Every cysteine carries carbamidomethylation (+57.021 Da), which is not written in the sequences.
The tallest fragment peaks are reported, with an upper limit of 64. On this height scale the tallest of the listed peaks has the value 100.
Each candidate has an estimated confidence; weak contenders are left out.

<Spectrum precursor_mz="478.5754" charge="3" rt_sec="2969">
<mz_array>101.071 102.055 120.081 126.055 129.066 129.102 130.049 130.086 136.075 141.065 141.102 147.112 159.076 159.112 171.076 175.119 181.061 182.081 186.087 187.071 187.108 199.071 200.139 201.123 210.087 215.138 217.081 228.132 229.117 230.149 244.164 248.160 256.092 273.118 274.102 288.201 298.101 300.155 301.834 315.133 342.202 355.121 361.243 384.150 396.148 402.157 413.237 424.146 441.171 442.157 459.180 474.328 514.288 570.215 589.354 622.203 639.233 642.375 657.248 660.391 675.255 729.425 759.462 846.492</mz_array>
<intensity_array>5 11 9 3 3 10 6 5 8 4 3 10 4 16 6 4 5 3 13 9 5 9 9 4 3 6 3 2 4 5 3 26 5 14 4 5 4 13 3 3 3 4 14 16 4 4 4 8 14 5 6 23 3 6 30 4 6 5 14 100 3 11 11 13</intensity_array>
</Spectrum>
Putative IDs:
* ESGQGESVADLLTK (confidence 99%)
PTMs: none; Formula: C59H100N16O25; Monoisotopic mass: 1432.7046 Da; Cleavages seen: 12 of 13; Source protein: MIF4G domain-containing protein (SMACR_02142, A0A8S8ZRA9); Protein's organism: Sordaria macrospora; Order taken from the database: E1-S2
Annotation: immonium Q = 101.071 | a1+ = 102.055 | y1-H2O+ = 129.102 | y1-NH3+ = 130.086 | y1+ = 147.112 | GE-CO internal = 159.076 | SV-CO internal = 159.112 | GQ internal = 186.087 | GE internal = 187.071 | SV internal = 187.108 | b2-H2O+ = 199.071 | DL-CO internal = 201.123 | LT internal = 215.138 | b2+ = 217.081 | DL internal = 229.117 | y2-H2O+ = 230.149 | y2+ = 248.160 | b3-H2O+ = 256.092 | SGQ internal = 273.118 | b3+ = 274.102 | ADL internal = 300.155 | DLL internal = 342.202 | y3+ = 361.243 | b4-H2O+ = 384.150 | b4+ = 402.157 | ADLL internal = 413.237 | b5-H2O+ = 441.171 | b5-NH3+ = 442.157 | b5+ = 459.180 | y4+ = 474.328 | b6-H2O+ = 570.215 | y5+ = 589.354 | y6-H2O+ = 642.375 | b7-H2O+ = 657.248 | y6+ = 660.391 | b7+ = 675.255 | y7+ = 759.462 | y8+ = 846.492

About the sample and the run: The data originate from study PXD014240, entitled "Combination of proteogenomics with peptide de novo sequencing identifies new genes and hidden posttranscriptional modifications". Biological source: Sordaria macrospora. Recorded for this sample: strain: R19027 (wild type); genotype: wild type; genome: PRJNA391581; material: mycelium; time: 7 days; medium: BMM liquid medium; method: trypsin digestion, pH 8. The proteins had been digested by trypsin.